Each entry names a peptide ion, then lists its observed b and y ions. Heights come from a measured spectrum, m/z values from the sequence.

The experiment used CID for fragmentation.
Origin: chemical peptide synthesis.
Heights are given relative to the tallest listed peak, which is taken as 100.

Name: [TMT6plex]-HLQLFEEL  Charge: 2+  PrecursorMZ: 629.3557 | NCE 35
261.145(3) "y2+"
361.232(11) "b4++"
367.229(2) "b1+"
390.187(3) "y3+"
434.766(9) "b5++"
480.313(5) "b2+"
499.287(39) "b6++"
537.255(5) "y4+"
563.808(100) "b7++"
608.372(13) "b3+"
650.340(2) "y5+"
721.456(20) "b4+"
778.398(2) "y6+"
868.524(20) "b5+"
997.567(15) "b6+"

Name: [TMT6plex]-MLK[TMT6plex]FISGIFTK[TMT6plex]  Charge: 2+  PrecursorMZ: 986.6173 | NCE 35
361.211(14) "b1+"
376.276(86) "y1+"
474.295(14) "b2+"
477.323(29) "y2+"
618.383(14) "b7++"
624.392(71) "y3+"
674.925(14) "b8++"
737.476(14) "y4+"
749.974(29) "y9++"
794.497(43) "y5+"
798.983(29) "b10++"
806.516(43) "y10++"
831.553(86) "b3+"
881.529(100) "y6+"
978.621(43) "b4+"
994.613(29) "y7+"
1091.705(57) "b5+"
1141.682(57) "y8+"
1178.737(29) "b6+"
1235.759(29) "b7+"
1348.843(57) "b8+"
1495.911(29) "b9+"
1498.940(29) "y9+"
1596.959(43) "b10+"
1612.024(14) "y10+"

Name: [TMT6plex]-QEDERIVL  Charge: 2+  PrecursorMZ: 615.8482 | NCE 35
231.170(2) "y2+"
358.229(6) "b1+"
444.225(23) "b5++"
487.271(12) "b2+"
500.355(25) "y4+"
550.301(28) "b7++"
629.398(100) "y5+"
731.341(9) "b4+"
744.425(5) "y6+"
873.468(4) "y7+"
887.442(4) "b5+"
1000.526(2) "b6+"

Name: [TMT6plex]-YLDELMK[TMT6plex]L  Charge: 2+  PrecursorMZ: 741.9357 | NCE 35
393.234(27) "b1+"
489.360(20) "y2+"
506.318(16) "b2+"
620.400(25) "y3+"
621.345(100) "b3+"
750.387(12) "b4+"
862.527(48) "y5+"
863.471(82) "b5+"
977.554(12) "y6+"
994.512(6) "b6+"
1090.638(8) "y7+"

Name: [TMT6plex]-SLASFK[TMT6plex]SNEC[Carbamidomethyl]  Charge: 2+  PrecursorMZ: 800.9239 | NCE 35
317.202(12) "b1+"
430.286(13) "b2+"
501.323(16) "b3+"
509.166(1) "y4+"
546.845(23) "b6++"
550.766(2) "y7++"
586.284(2) "y8++"
588.355(8) "b4+"
590.361(12) "b7++"
642.826(3) "y9++"
647.382(29) "b8++"
711.903(100) "b9++"
735.424(11) "b5+"
866.424(13) "y5+"
1013.492(10) "y6+"
1092.682(5) "b6+"
1100.524(19) "y7+"
1171.562(17) "y8+"
1179.714(1) "b7+"
1284.646(7) "y9+"

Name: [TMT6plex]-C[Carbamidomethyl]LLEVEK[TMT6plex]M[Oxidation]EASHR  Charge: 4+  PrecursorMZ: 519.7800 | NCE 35
175.119(16) "y1+"
235.627(4) "y4++"
249.447(4) "y6+++"
312.178(6) "y2+"
368.532(10) "y7+++"
373.666(24) "y6++"
390.201(18) "b1+"
399.210(31) "y3+"
411.547(12) "y8+++"
470.247(55) "y4+"
503.285(88) "b2+"
552.295(84) "y7++"
562.973(4) "y12+++"
599.290(29) "y5+"
616.369(100) "b3+"
634.667(41) "b12+++"
666.351(94) "y9++"
730.872(51) "y10++"
739.412(4) "b8++"
745.412(82) "b4+"
746.325(53) "y6+"
787.414(2) "y11++"
803.933(4) "b9++"
844.480(14) "b5+"
882.967(6) "b11++"

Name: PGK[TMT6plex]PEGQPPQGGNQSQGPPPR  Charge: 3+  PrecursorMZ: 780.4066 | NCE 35
369.224(2) "y3+"
462.261(4) "b7++"
466.277(3) "y4+"
510.787(5) "b8++"
512.339(5) "b3+"
523.299(4) "y5+"
559.314(1) "b9++"
609.392(2) "b4+"
623.343(5) "b10++"
651.357(4) "y6+"
660.326(5) "y13++"
680.365(3) "b12++"
708.853(100) "y14++"
737.386(5) "b13++"
738.389(8) "y7+"
795.456(1) "b6+"
801.393(3) "y16++"
844.931(1) "b15++"
866.448(2) "y8+"
908.961(2) "b16++"
914.440(5) "y18++"
923.515(41) "b7+"
937.471(2) "b17++"
980.491(2) "y9+"
985.998(1) "b18++"
1034.524(1) "b19++"
1037.512(2) "y10+"
1083.051(2) "b20++"
1093.069(1) "y19++"
1094.534(6) "y11+"
1121.580(1) "y20++"
1222.592(1) "y12+"
1319.645(4) "y13+"
1416.698(4) "y14+"

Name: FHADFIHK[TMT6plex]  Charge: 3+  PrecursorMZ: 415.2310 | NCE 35
257.171(24) "y2++"
285.135(30) "b2+"
313.713(3) "y3++"
356.172(3) "b3+"
366.179(58) "b6++"
376.276(13) "y1+"
387.247(12) "y4++"
434.709(4) "b7++"
444.761(6) "y5++"
471.199(8) "b4+"
480.279(100) "y6++"
513.335(11) "y2+"
548.809(5) "y7++"
618.267(3) "b5+"
731.351(5) "b6+"